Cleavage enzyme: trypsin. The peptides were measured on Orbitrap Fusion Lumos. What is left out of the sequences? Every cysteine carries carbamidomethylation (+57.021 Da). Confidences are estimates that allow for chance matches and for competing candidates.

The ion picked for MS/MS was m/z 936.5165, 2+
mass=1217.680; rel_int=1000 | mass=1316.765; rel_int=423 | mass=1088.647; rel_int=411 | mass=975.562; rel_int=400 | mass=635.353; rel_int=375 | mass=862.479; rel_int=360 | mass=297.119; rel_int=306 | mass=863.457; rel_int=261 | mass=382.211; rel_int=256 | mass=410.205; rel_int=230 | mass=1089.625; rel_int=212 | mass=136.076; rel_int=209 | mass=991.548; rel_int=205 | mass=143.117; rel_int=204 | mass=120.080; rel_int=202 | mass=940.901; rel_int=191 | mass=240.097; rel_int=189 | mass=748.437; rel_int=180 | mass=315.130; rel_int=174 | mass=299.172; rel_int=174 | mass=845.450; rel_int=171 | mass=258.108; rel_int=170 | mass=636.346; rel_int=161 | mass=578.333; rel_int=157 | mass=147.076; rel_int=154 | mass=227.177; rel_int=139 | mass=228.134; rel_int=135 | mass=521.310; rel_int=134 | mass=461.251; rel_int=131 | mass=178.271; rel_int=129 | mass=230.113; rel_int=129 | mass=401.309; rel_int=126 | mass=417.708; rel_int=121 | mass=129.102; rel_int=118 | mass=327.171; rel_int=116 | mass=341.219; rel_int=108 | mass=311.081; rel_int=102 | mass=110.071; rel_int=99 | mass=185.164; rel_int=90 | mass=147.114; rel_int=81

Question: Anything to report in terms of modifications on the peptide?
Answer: No.

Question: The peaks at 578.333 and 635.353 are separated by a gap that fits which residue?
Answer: Here the gap is 57.020, a match for glycine (G) with its residue mass of 57.021.

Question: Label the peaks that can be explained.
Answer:
mz,ion
147.114,y1
521.310,y5
578.333,y6
635.353,y7
748.437,y8
862.479,y9
975.562,y10
1088.647,y11
1217.680,y12
1316.765,y13
258.108,b2
315.130,b3
129.102,y1-H2O
845.450,y9-NH3
240.097,b2-H2O
297.119,b3-H2O
410.205,b4-H2O
230.113,a2
227.177,int. LL
228.134,int. QV
299.172,int. QGI
341.219,int. IQV
120.080,immonium F

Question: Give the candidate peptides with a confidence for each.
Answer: EQGIQVELLNLGGGFGIK (99%)

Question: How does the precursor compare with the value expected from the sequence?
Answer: Since the calculated m/z is 936.5149, the error works out to +1.7 ppm.

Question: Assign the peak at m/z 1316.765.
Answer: For m/z 1316.765, the assignment is y13: the last 13 residues (VELLNLGGGFGIK), charge 1+.

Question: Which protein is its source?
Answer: Diaminopimelate decarboxylase (lysA_1, A0A8S1I9X2), residues 184 to 201 (shared; other genes: 2).

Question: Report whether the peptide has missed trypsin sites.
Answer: Zero.